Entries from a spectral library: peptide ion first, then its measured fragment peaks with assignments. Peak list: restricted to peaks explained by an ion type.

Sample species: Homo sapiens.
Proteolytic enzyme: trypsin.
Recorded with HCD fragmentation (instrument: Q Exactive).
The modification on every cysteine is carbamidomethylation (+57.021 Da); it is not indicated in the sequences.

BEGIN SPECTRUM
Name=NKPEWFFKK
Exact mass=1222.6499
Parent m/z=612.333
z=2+
101.107  10 (imm. K)
120.081  47 (imm. F)
129.102  999 (y1-H2O)
130.086  65 (y1-NH3)
147.113  95 (y1)
159.091  23 (imm. W)
225.135  75 (b2-H2O)
226.118  335 (b2-NH3)
243.145  83 (b2)
257.197  23 (y2-H2O)
275.208  78 (y2)
413.181  152 (int(PEW))
422.276  68 (y3)
445.184  10 (int(EWF-H2O))
463.198  13 (int(EWF))
481.223  25 (int(WFF))
491.263  78 (y7++)
555.310  22 (y8++)
555.811  25 (y8++ iso1)
560.250  129 (int(PEWF))
569.345  65 (y4)
603.816  24 (precursor-NH3++)
707.317  113 (int(PEWFF))
755.423  95 (y5)
835.412  78 (int(PEWFFK))
884.465  41 (y6)
949.462  13 (b7)
963.508  43 (y7-H2O)
981.517  833 (y7)
END SPECTRUM
Probability correct: 99%

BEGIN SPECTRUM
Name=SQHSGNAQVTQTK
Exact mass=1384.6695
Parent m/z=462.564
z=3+
101.071  207 (imm. Q)
110.071  185 (imm. H)
129.102  149 (y1-H2O)
130.086  65 (y1-NH3)
147.113  163 (y1)
200.103  86 (int(AQ))
212.103  61 (int(TQ-H2O))
216.098  61 (b2)
225.098  71 (int(HS))
230.113  187 (int(TQ))
230.150  78 (y2-H2O)
239.137  41 (y4++)
248.160  423 (y2)
288.670  30 (y5++)
297.616  72 (b6-NH3++)
306.130  66 (b6++)
311.171  80 (int(QVT-H2O))
329.182  44 (int(QVT))
330.141  30 (int(SGNA))
331.161  69 (int(TQT))
332.643  67 (b7-H2O++)
333.134  200 (b7-NH3++)
335.146  83 (b3-H2O)
341.648  302 (b7++)
343.695  148 (y6-H2O++)
353.157  155 (b3)
358.208  122 (y3-H2O)
359.192  164 (y3-NH3)
376.219  129 (y3)
396.162  92 (int(HSGN))
405.677  34 (b8++)
430.229  42 (int(VTQT))
440.187  84 (b4)
459.255  95 (y4-H2O)
477.266  999 (y4)
479.198  57 (b5-H2O)
497.209  100 (b5)
558.325  111 (y5-H2O)
576.334  992 (y5)
583.259  58 (a6)
593.243  60 (b6-H2O)
594.225  167 (b6-NH3)
611.252  455 (b6)
654.292  51 (a7)
664.278  75 (b7-H2O)
665.263  53 (b7-NH3)
682.289  410 (b7)
686.383  42 (y6-H2O)
687.366  474 (y6-NH3)
704.392  140 (y6)
758.402  55 (y7-NH3)
775.429  28 (y7)
793.320  92 (b8-NH3)
810.347  220 (b8)
END SPECTRUM
Probability correct: 99%

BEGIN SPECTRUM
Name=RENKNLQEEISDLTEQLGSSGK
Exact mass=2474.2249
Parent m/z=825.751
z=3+
101.071  76 (imm. Q)
102.055  38 (imm. E)
129.102  112 (y1-H2O)
130.086  36 (y1-NH3)
147.113  77 (y1)
201.123  52 (int(IS))
204.134  70 (y2)
215.139  48 (int(LT))
229.117  34 (int(DL))
241.082  44 (int(EE-H2O))
242.150  65 (int(LQ))
258.108  82 (int(QE))
259.092  61 (int(EE))
286.151  51 (b2)
291.166  133 (y3)
316.150  39 (int(ISD))
378.195  93 (y4)
387.151  60 (int(QEE))
400.194  84 (b3)
433.728  96 (b7-NH3++)
435.219  400 (y5)
442.240  63 (b7++)
498.249  107 (b8-NH3++)
500.234  35 (int(LQEE))
506.763  148 (b8++)
528.289  106 (b4)
548.305  271 (y6)
562.279  115 (b9-H2O++)
562.771  204 (b9-NH3++)
571.283  421 (b9++)
618.821  60 (b10-H2O++)
619.314  100 (b10-NH3++)
627.824  263 (b10++)
642.331  128 (b5)
658.351  42 (y7-H2O)
659.334  103 (y7-NH3)
662.832  42 (b11-NH3++)
671.340  81 (b11++)
676.361  194 (y7)
719.849  109 (b12-H2O++)
727.422  73 (a6)
728.853  479 (b12++)
755.416  147 (b6)
776.883  39 (b13-NH3++)
785.397  70 (b13++)
787.390  80 (y8-H2O)
788.382  42 (y8-NH3)
805.404  311 (y8)
819.744  118 (precursor-H2O+++)
835.919  46 (b14++)
866.447  58 (b7-NH3)
883.479  142 (b7)
900.443  53 (b15++)
906.451  639 (y9)
964.463  59 (b16++)
995.488  34 (b8-NH3)
1012.517  128 (b8)
1019.534  307 (y10)
1117.543  34 (y11-NH3)
1124.533  46 (b9-NH3)
1134.562  358 (y11)
1141.558  187 (b9)
1203.581  97 (y12-H2O)
1221.594  999 (y12)
1254.639  65 (b10)
1334.678  253 (y13)
1456.700  58 (b12)
1463.721  128 (y14)
1592.764  120 (y15)
END SPECTRUM
Probability correct: 99%

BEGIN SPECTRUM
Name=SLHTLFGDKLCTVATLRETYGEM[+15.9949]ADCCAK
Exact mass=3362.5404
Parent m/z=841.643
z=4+
110.071  999 (imm. H)
120.081  81 (imm. F)
129.102  652 (y1-H2O)
130.086  95 (y1-NH3)
133.043  122 (imm. C(cam))
136.076  68 (imm. Y)
147.113  194 (y1)
173.128  465 (a2)
187.144  128 (int(TL-CO))
201.123  99 (b2)
215.139  88 (int(TL))
218.150  142 (y2)
239.114  363 (int(HT))
320.172  367 (b3-H2O)
338.182  860 (b3)
378.180  126 (y3)
421.219  136 (b4-H2O)
439.230  445 (b4)
500.267  68 (b9++)
524.318  71 (a5)
534.303  321 (b5-H2O)
538.211  527 (y4)
547.802  120 (b10-H2O++)
552.313  269 (b5)
556.809  133 (b10++)
636.822  141 (b11++)
653.237  172 (y5)
678.341  79 (b12-H2O++)
681.371  87 (b6-H2O)
687.348  69 (b12++)
699.382  220 (b6)
724.273  168 (y6)
756.407  69 (b7)
791.612  429 (y27++++)
791.862  645 (y27++++ iso1)
792.114  631 (y27++++ iso2)
807.306  72 (y7-CH4SO)
825.641  141 (precursor-CH4SO++++)
825.892  283 (precursor-CH4SO++++ iso1)
826.143  263 (precursor-CH4SO++++ iso2)
831.705  132 (y21+++)
837.138  213 (precursor-H2O++++)
837.389  516 (precursor-NH3++++)
837.640  636 (precursor-NH3++++ iso1)
853.423  91 (b8-H2O)
871.310  131 (y7)
871.430  261 (b8)
878.885  91 (y15-CH4SO++)
889.061  193 (y23+++)
910.883  297 (y15++)
914.404  335 (y16-CH4SO++)
938.084  485 (y24+++)
946.401  756 (y16++)
963.935  217 (y17-CH4SO++)
975.780  430 (y25+++)
995.936  441 (y17++)
999.525  154 (b9)
1009.461  553 (y26+++)
1014.457  296 (y18-CH4SO++)
1046.459  577 (y18++)
1049.475  143 (b27+++)
1055.147  107 (y27+++)
1055.480  228 (y27+++ iso1)
1057.372  103 (y9)
1094.474  523 (y19-CH4SO++)
1117.967  72 (y19-NH3++)
1126.475  672 (y19++)
1151.016  187 (y20-CH4SO++)
1183.013  260 (y20++)
1333.095  101 (y23++)
END SPECTRUM
Probability correct: 99%

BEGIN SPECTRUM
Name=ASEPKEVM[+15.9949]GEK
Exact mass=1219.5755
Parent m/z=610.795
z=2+
102.055  335 (imm. E)
129.102  452 (y1-H2O)
130.086  134 (y1-NH3)
131.081  100 (a2)
141.066  213 (b2-H2O)
147.113  265 (y1)
159.076  174 (b2)
258.144  31 (y2-H2O)
270.108  283 (b3-H2O)
276.154  21 (y2)
288.118  27 (b3)
333.176  126 (y3)
416.213  24 (y4-CH4SO)
418.710  36 (y7++)
435.239  359 (y8-CH4SO++)
454.264  27 (int(PKEV))
458.233  77 (y8-H2O++)
467.239  999 (y8++)
480.212  42 (y4)
522.754  276 (y9-H2O++)
543.277  40 (y10-CH4SO++)
561.275  24 (y5-H2O)
575.277  131 (y10++)
578.794  761 (precursor-CH4SO++)
601.304  19 (int(PKEVM[+15.9949]))
601.790  207 (precursor-H2O++)
642.307  30 (b6)
644.322  73 (y6-CH4SO)
690.315  23 (y6-H2O)
708.320  157 (y6)
723.367  40 (b7-H2O)
772.416  74 (y7-CH4SO)
836.418  147 (y7)
869.471  494 (y8-CH4SO)
915.457  43 (y8-H2O)
933.468  611 (y8)
945.440  26 (b9)
1062.512  30 (y9)
1074.478  28 (b10)
END SPECTRUM
Probability correct: 99%